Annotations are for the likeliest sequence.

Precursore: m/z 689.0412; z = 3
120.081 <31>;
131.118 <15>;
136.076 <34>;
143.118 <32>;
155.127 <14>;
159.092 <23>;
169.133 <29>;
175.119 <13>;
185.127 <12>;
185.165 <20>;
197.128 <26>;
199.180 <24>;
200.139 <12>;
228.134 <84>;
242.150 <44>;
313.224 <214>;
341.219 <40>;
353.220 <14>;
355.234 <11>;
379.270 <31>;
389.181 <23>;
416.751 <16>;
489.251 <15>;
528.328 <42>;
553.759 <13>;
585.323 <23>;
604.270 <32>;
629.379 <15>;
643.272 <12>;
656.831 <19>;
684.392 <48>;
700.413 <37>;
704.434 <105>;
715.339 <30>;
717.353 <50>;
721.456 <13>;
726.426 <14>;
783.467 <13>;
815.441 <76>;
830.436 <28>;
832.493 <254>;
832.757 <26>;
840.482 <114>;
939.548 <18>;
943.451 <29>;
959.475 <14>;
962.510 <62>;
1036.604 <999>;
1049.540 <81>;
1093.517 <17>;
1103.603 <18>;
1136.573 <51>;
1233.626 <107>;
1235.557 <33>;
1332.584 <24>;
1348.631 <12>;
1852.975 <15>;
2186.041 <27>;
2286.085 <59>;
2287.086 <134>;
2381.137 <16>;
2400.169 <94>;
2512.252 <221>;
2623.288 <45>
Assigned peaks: 155.127 y1 | 528.328 y4 | 629.379 y5 | 700.413 y6 | 815.441 y7 | 962.510 y8 | 1049.540 y9 | 1136.573 y10 | 1233.626 y11 | 1852.975 y16 | 379.270 b3 | 704.434 b6 | 832.493 b7 | 416.751 b7++ | 1103.603 b10 | 185.165 a2 | 120.081 F immonium | 136.076 Y immonium
Matches:
- VIR[Label:13C(6)15N(4)]PLDQPSSFDATPYIK[Label:13C(6)15N(2)] [99%]
Formula: C82[13C]12H147N17[15N]6O28; Calculated monoisotopic mass: 2064.1011 Da; Error: +0.3 ppm; Bond coverage: 12 of 17; Source protein: Cullin-associated NEDD8-dissociated protein 1 (CAND1, Q86VP6); Residues: 549-566

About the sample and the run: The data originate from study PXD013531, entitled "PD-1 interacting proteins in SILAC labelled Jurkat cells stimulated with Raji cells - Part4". Species: Homo sapiens. Jurkat-PD-1-OST cells mixed with SILAC heavy (Lys8/Arg10) Raji cells plus SEE, lysed in n-dodecyl-β-maltoside, Strep-Tactin affinity purification, trypsin digestion; Orbitrap Fusion Lumos HCD data-dependent acquisition. Experimental condition: strain: Jurkat T cells with heavy-labelled Raji B cells; material: PD-1-OST affinity-purified complexes from cell lysate; extract: Strep-Tactin affinity purification. Enzyme: trypsin. The instrument was Orbitrap Fusion Lumos. Fragments with a clear isotope pattern were recalculated as singly charged ions.